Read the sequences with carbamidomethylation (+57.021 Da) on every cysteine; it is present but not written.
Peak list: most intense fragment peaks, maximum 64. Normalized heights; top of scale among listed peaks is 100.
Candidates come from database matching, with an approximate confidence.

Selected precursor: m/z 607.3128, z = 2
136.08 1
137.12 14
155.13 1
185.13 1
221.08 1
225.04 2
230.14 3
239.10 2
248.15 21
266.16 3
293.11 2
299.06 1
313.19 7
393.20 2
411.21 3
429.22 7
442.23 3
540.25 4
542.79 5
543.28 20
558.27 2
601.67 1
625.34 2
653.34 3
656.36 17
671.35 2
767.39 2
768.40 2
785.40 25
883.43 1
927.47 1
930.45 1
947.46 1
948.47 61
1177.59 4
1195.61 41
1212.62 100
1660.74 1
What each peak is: 185.13 is y1 +R(+10); 313.19 is y2 +Q; 442.23 is y3 +E; 543.28 is y4 +T; 656.36 is y5 +I; 785.40 is y6 +E; 393.20 is y6^2+; 948.47 is y7 +Y; 542.79 is y8^2+ +K(+8); 266.16 is b2 +EK(+8); 429.22 is b3 +Y; 558.27 is b4 +E; 671.35 is b5 +I; 767.39 is y6-H2O; 930.45 is y7-H2O; 248.15 is b2-H2O; 411.21 is b3-H2O; 540.25 is b4-H2O; 653.34 is b5-H2O; 883.43 is b7-H2O; 293.11 is internal-YE; 136.08 is imm. Y
Proposed peptides:
#1 EK(+8)YEITEQR(+10) (secure)
Modifications: a heavy SILAC label on K2 and a heavy SILAC label on R9
Chemical formula: C39[13C]12H82N8[15N]6O19
Monoisotopic mass: 1212.6105 Da
Mass error: +0.4 ppm
Share of listed intensity explained: 52%
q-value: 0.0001
Precursor neutral mass: 1212.611 Da
Order taken from the database: none

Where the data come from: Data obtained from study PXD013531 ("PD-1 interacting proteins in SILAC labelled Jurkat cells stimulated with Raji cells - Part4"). Sample: Homo sapiens. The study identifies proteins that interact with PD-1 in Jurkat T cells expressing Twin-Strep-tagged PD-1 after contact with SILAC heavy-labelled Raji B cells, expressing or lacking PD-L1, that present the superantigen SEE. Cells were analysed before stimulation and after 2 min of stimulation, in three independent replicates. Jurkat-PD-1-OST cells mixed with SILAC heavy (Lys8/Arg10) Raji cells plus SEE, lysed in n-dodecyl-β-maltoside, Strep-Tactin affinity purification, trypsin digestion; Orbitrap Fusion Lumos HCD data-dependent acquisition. Sample details: strain: Jurkat T cells with heavy-labelled Raji B cells; material: PD-1-OST affinity-purified complexes from cell lysate; extract: Strep-Tactin affinity purification. Digestion: trypsin. Acquisition instrument: Orbitrap Fusion Lumos. Note that fragments of known charge are reported as if singly charged.